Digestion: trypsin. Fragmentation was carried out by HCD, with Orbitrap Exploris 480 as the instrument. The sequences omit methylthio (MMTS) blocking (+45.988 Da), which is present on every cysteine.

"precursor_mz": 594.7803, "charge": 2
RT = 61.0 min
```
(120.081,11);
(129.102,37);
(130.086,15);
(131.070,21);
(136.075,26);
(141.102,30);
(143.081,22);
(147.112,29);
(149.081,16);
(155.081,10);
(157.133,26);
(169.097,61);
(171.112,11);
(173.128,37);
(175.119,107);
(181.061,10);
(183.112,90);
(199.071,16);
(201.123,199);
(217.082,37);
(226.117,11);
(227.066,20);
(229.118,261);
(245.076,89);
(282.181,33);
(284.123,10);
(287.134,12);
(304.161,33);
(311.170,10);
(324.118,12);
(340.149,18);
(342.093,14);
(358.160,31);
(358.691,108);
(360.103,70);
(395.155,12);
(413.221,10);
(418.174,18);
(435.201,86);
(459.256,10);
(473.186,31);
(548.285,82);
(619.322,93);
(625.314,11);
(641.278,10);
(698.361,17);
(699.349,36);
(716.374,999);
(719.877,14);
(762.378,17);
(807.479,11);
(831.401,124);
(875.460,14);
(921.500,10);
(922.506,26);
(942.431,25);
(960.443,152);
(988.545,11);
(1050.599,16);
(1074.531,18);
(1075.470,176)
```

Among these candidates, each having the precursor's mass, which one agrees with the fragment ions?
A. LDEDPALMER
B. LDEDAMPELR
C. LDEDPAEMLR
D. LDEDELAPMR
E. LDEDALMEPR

Candidate A. Matched b and y ions by option: 14 for A, 9 for B, 12 for C, 9 for D and 9 for E.

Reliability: 99%
Fragment assignments: 141.102 -> internal PA-28; 169.097 -> internal PA; 175.119 -> y1; 201.123 -> a2; 217.082 -> internal DE-28; 227.066 -> internal DE-18; 229.118 -> b2; 245.076 -> internal DE; 282.181 -> internal PAL; 284.123 -> internal DPA; 287.134 -> y2-17; 304.161 -> y2; 340.149 -> b3-18; 342.093 -> internal DED-18; 358.160 -> b3; 358.691 -> y6^2; 360.103 -> internal DED; 413.221 -> internal PALM; 418.174 -> y3-17; 435.201 -> y3; 473.186 -> b4; 548.285 -> y4; 619.322 -> y5; 641.278 -> b6; 698.361 -> y6-18; 699.349 -> y6-17; 716.374 -> y6; 831.401 -> y7; 942.431 -> y8-18; 960.443 -> y8; 1075.470 -> y9